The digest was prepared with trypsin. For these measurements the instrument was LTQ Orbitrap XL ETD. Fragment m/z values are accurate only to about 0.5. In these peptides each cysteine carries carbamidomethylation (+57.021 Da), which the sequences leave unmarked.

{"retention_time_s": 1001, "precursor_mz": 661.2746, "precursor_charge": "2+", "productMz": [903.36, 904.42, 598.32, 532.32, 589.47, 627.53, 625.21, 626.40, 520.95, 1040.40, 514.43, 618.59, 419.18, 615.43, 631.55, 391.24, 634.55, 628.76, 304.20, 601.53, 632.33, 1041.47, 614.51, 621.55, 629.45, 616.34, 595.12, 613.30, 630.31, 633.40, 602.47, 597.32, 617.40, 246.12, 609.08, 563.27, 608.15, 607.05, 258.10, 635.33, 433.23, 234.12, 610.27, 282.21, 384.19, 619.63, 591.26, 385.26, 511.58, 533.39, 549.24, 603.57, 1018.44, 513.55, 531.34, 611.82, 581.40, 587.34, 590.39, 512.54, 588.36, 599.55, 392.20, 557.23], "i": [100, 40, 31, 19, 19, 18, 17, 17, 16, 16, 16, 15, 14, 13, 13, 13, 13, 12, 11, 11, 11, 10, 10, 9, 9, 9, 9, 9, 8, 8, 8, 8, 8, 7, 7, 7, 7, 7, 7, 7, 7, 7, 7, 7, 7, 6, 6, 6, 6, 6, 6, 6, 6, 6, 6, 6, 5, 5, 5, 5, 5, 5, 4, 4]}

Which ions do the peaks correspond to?
- 304.20: y2
- 433.23: y3
- 903.36: y7
- 1040.40: y8
- 520.95: y8^2+
- 589.47: y9^2+
- 282.21: b3
- 419.18: b4
- 1018.44: b9
- 531.34: y4-17
- 391.24: a4
- 904.42: y7 isotope
- 1041.47: y8 isotope

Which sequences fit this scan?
{"GSHHPEEDEER": "near certain"}

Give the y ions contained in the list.
y2, y3, y7, y8 and y9.

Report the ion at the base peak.
The peak at m/z 903.36 is y7: the last 7 residues (PEEDEER), charge 1+.